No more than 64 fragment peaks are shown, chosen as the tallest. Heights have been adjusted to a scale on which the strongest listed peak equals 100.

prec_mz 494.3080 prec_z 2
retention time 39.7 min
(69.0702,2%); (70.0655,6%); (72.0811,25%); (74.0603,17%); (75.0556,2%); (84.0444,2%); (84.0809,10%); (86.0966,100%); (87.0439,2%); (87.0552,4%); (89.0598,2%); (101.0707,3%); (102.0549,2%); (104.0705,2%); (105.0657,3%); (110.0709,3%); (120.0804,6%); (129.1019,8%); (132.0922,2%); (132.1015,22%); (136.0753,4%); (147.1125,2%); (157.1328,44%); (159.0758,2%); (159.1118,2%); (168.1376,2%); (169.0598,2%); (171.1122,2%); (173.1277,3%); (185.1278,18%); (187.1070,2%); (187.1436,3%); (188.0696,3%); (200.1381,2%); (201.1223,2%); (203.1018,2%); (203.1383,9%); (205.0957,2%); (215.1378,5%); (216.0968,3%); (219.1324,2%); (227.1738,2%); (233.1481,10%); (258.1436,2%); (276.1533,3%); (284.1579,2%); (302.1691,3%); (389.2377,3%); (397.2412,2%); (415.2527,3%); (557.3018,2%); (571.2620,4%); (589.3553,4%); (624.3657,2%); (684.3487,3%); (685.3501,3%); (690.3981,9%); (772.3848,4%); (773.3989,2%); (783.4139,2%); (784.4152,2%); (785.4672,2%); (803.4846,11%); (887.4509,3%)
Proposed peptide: AILTSLIEK
Estimated probability: 0.99
PTMs: none
Monoisotopic mass: 986.6012 Da
Bonds covered: 6 of 8
Protein match: Transformation/transcription domain-associated protein (TRRAP, Q9Y4A5)
Residues: 2349-2357
Precursor neutral mass: 986.601 Da
Residues the ladder does not order: A1-I2, S5-L6
Peak annotations: 147.1125 [y1+]; 276.1533 [y2+]; 389.2377 [y3+]; 589.3553 [y5+]; 690.3981 [y6+]; 803.4846 [y7+]; 185.1278 [b2+]; 129.1019 [y1-H2O+]; 258.1436 [y2-H2O+]; 785.4672 [y7-H2O+]; 157.1328 [a2+]; 173.1277 [int(SL-CO)]; 187.1436 [int(LT-CO)]; 201.1223 [int(SL)]; 215.1378 [int(LT)]; 227.1738 [int(IL)]; 284.1579 [int(LTS-H2O)]; 302.1691 [int(LTS)]; 415.2527 [int(ILTS)]; 74.0603 [T immonium]; 84.0444 [E-H2O immonium]; 84.0809 [K-NH3 immonium]; 86.0966 [L/I immonium]; 102.0549 [E immonium]

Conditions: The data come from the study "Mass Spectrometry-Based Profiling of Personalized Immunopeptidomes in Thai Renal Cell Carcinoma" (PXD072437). Derived from Homo sapiens. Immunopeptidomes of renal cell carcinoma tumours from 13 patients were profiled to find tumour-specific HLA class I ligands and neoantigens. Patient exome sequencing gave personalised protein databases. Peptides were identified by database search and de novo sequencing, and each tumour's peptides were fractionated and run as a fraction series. Note that the peptides were measured with no protease digestion. Instrument of acquisition: Q Exactive HF.